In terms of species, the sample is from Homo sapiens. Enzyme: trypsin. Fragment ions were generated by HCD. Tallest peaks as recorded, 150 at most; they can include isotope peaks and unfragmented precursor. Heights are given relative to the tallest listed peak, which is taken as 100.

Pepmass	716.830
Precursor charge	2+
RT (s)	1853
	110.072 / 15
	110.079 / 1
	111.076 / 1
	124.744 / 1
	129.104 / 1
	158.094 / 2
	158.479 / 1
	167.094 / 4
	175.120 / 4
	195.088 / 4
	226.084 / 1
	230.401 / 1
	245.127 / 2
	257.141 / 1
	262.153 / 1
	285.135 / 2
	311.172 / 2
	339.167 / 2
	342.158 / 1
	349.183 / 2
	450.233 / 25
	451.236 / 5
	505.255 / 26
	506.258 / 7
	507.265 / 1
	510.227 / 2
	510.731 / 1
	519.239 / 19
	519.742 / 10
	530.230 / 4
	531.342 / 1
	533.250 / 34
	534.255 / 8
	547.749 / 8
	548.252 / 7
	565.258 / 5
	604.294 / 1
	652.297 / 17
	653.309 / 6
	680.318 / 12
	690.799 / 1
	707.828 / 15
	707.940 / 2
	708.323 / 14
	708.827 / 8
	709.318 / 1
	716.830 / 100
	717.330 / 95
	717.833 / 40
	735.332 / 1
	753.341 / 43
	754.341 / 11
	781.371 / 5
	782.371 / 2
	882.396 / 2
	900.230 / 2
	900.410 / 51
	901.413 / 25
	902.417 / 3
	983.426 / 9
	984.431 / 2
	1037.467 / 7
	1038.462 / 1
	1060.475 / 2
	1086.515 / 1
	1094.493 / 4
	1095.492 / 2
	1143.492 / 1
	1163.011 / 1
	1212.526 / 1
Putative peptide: (-17.03)-QNLGHFTSDTSSR, probability 99%
Modifications: cyclisation to pyroglutamate on the N-terminus
Formula: C59H89N19O23
Explained intensity: 96%
From protein: Tomoregulin-1 (TMEFF1, Q8IYR6)
Protein's organism: Homo sapiens
Residues the ladder does not order: Q1-N2
Marked peaks: 716.830: parent²⁺, 717.330: parent²⁺ M+1, 900.410: y8, 753.341: y7, 717.833: parent²⁺ M+2, 533.250: b5, 505.255: a5, 901.413: y8 M+1, 450.233: y4, 519.239: y9²⁺, 652.297: y6, 110.072: Imm-H, 707.828: parent-H2O²⁺, 708.323: parent-H2O²⁺ M+1, 680.318: b6, 754.341: y7 M+1, 519.742: y9²⁺ M+1, 983.426: b9, 708.827: parent-H2O²⁺ M+2, 534.255: b5 M+1, 547.749: y10²⁺, 1037.467: y9, 548.252: y10²⁺ M+1, 506.258: a5 M+1, 781.371: b7, 565.258: y5, 451.236: y4 M+1, 167.094: internal-GH-CO, 1094.493: y10, 175.120: y1, 195.088: internal-GH, 902.417: y8 M+2, 1095.492: y10 M+1, 782.371: b7 M+1, 285.135: internal-HF, 245.127: y2-NH3, 882.396: y8-H2O, 311.172: a3, 984.431: b9 M+1, 158.094: y1-NH3, 349.183: y3, 339.167: b3, 604.294: y11²⁺, 735.332: y7-H2O, 257.141: internal-HF-CO, 342.158: internal-GHF, 1038.462: y9 M+1, 111.076: Imm-H M+1, 262.153: y2, 507.265: a5 M+2, 226.084: b2